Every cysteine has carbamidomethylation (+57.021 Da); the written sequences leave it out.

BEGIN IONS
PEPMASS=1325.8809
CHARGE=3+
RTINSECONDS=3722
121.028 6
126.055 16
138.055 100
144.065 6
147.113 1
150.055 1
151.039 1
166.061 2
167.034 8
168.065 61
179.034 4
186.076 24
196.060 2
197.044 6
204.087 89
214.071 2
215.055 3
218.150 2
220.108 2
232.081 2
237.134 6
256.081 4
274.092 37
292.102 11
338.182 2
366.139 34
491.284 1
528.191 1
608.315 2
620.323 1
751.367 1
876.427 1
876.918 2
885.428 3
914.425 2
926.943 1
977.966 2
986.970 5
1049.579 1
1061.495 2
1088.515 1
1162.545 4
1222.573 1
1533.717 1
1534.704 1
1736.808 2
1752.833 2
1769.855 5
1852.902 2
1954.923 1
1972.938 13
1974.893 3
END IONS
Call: VHTGN(+2204.77)VTFYMESSVAK selected as M+1
Est. probability: 0.90
PTMs: an N-glycan of composition HexNAc4Hex5NeuAc2 on N5 | Elemental formula: C162H256N26O86S | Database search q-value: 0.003 | Observed mass: 3974.621 Da (M+1 peak)
Fragment ions: 147.113 -> y1; 218.150 -> y2; 491.284 -> y5; 620.323 -> y6; 751.367 -> y7; 914.425 -> y8; 1061.495 -> y9; 1162.545 -> y10; 1533.717 -> y14; 237.134 -> b2; 338.182 -> b3; 608.315 -> b6; 1534.704 -> b14-18; 138.055 -> HexNAc fragment; 144.065 -> HexNAc fragment; 168.065 -> HexNAc-2H2O; 186.076 -> HexNAc-H2O; 204.087 -> HexNAc; 274.092 -> NeuAc-H2O; 292.102 -> NeuAc; 366.139 -> HexHexNAc; 528.191 -> Hex2HexNAc; 885.428 -> Y0^2+; 986.970 -> Y1^2+; 1088.515 -> Y2^2+; 1769.855 -> Y0; 1972.938 -> Y1

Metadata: Protease: trypsin. Source instrument: Q Exactive.